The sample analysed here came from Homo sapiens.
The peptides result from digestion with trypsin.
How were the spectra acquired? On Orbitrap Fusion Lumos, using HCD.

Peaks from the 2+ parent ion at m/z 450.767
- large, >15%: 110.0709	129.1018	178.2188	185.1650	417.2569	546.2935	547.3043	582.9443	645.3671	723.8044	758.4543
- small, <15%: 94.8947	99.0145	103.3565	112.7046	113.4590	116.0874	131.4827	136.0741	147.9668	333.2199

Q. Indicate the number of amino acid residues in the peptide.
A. A total of 7 residues.

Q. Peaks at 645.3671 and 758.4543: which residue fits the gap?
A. Gap: 113.0872 | Match: leucine or isoleucine (L/I) | Residue mass: 113.0841

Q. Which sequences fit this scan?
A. AAIVEK(gg)R
Posterior probability: 0.90
Next best: AALVEK(gg)R (prob. 0.05)
Mass alone cannot separate the I and L versions.

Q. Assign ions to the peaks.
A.
| m/z | ion |
|---|---|
| 417.26 | y2 |
| 546.29 | y3 |
| 645.37 | y4 |
| 758.45 | y5 |

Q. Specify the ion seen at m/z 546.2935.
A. Assignment for m/z 546.2935: y3, i.e. the last 3 residues (EKR), charge 1+.

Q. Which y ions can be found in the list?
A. y2, y3, y4 and y5.

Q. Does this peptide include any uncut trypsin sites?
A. Missed sites: 0.